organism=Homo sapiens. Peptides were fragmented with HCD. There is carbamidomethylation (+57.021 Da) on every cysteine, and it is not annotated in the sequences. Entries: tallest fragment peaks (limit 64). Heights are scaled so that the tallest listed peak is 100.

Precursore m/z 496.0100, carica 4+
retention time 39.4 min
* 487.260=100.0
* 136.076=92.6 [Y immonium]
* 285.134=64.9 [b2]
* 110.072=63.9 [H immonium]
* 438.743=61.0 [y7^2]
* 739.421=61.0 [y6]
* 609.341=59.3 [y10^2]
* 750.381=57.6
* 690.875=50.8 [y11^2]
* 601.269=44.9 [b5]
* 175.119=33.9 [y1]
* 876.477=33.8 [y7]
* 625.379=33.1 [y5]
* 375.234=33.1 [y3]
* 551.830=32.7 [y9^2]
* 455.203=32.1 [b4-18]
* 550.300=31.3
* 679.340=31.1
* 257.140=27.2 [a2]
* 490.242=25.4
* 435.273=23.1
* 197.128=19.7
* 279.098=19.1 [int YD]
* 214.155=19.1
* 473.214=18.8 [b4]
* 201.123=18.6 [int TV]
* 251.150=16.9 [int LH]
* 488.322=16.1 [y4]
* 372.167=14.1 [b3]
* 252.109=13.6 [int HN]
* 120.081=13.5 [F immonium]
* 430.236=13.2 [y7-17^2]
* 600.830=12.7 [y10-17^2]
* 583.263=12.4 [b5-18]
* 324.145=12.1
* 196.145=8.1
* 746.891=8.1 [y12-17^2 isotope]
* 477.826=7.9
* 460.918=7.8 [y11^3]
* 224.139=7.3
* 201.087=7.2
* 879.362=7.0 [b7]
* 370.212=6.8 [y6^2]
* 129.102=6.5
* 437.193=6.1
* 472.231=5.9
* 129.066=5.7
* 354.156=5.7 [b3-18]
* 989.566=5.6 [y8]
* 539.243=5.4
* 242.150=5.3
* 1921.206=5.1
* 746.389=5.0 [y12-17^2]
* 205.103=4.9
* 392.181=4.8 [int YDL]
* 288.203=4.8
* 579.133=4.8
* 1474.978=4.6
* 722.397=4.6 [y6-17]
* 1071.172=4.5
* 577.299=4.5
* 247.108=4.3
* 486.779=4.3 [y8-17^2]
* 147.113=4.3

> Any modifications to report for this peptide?
The answer is no.

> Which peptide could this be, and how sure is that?
  HFSTQYDLLHNHLTVR, probability 90%

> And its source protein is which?
Synaptotagmin-17 (SYT17, Q9BSW7), residues 189 to 204.

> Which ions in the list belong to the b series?
b2, b3, b4, b5 and b7.

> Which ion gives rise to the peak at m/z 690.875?
m/z 690.875 represents y11^2, namely the last 11 residues (YDLLHNHLTVR), charge 2+.